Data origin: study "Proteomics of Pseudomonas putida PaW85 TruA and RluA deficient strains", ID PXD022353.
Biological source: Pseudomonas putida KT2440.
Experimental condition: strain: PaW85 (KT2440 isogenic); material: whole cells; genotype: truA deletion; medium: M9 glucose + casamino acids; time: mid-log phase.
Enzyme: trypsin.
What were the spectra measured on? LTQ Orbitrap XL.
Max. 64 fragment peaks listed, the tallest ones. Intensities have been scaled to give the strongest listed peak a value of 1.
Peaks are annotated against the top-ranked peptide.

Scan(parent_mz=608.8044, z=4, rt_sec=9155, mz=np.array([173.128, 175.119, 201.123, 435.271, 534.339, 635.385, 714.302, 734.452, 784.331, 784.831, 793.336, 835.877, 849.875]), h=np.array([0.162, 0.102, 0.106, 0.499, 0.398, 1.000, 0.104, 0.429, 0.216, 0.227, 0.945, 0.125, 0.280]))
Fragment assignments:
  175.119 y1
  435.271 y3
  534.339 y4
  635.385 y5
  734.452 y6
  714.302 b12(2+)
  793.336 b14(2+)
  849.875 b15(2+)
  784.331 b14-H2O(2+)
  173.128 int(VT-CO)
  201.123 int(VT)
  784.831 b14-H2O(2+) iso1
Top hit: MC(cam)ATGHRPIC(cam)QDTGIVTVFIR (0.90)
Explained intensity: 97%; Bond coverage: 7 of 20; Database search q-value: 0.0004; Protein: Fumarate hydratase class I (PP_0897, Q88PF3); Location: 57-77; Organism: Pseudomonas putida; Neutral mass: 2431.188 Da